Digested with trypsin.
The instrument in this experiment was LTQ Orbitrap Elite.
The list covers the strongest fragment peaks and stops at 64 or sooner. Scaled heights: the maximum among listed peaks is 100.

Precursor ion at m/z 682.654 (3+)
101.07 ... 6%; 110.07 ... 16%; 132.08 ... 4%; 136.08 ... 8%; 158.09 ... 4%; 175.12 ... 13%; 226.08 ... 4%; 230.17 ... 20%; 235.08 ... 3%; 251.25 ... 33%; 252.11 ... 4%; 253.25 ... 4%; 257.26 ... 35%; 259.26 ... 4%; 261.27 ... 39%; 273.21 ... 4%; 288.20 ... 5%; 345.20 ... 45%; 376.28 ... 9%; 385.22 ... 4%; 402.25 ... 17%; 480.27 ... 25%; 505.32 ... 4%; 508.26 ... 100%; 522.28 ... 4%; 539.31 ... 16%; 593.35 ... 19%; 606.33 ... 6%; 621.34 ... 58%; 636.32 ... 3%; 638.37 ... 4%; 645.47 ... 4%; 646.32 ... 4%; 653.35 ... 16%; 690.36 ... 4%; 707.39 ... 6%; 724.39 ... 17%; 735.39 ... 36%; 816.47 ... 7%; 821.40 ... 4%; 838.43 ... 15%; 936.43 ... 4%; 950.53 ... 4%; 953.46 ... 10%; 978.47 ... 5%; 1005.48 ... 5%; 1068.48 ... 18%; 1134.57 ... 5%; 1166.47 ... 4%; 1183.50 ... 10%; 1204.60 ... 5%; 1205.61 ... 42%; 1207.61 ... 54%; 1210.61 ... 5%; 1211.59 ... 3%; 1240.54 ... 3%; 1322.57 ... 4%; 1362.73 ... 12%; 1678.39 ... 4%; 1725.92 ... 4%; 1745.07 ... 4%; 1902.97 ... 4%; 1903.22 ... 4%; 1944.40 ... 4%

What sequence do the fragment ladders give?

Precursor neutral mass is 2044.940 Da (m/z 682.654, charge state 3+).

y series, C-terminal residue first, counted from water plus a proton (19.018):
y1 175.12: +156.10 = R
y2 288.20: +113.08 = L/I
y3 402.25: +114.05 = N
y4 539.31: +137.06 = H
y5 653.35: +114.04 = N
y6 724.39: +71.04 = A
y7 838.43: +114.04 = N
y8 953.46: +115.03 = D
y9 1068.48: +115.02 = D
y10 1183.50: +115.02 = D
MH+ minus the last y ion: 862.45 = unidentified residues

Stepping through the b ions from the N-terminus, beginning from a proton (1.007):
b1 345.20: +344.19 = D with the terminal +229.16
b2 508.26: +163.06 = Y
b3 621.34: +113.08 = L/I
b4 735.39: +114.05 = N
b6 978.47: +243.08 = a gap that may be D + Q, or E + N (this step gives no order)
b? 1322.57: +344.10 = unidentified residues

Given the precursor mass, the b ion at 735.39 and the y ion at 1183.50 break bonds that are 128.06 apart: Q

Answer: the peptide is (tmt)-DYINQDDDNANHNLR, with calculated mass 2044.940 Da. The steps do not tell L from I, so the letters chosen there are not shown by the ladders.

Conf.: secure, 99%
Ion assignments: {"101.07": "immonium Q", "110.07": "immonium H", "136.08": "immonium Y", "158.09": "y1-NH3", "175.12": "y1", "230.17": "tag ion", "252.11": "int NH", "288.20": "y2", "345.20": "b1", "385.22": "y3-NH3", "402.25": "y3", "480.27": "a2", "508.26": "b2", "522.28": "y4-NH3", "539.31": "y4", "593.35": "a3", "621.34": "b3", "636.32": "y5-NH3", "653.35": "y5", "707.39": "a4", "724.39": "y6", "735.39": "b4", "821.40": "y7-NH3", "838.43": "y7", "953.46": "y8", "978.47": "b6", "1068.48": "y9", "1183.50": "y10", "1322.57": "b9"}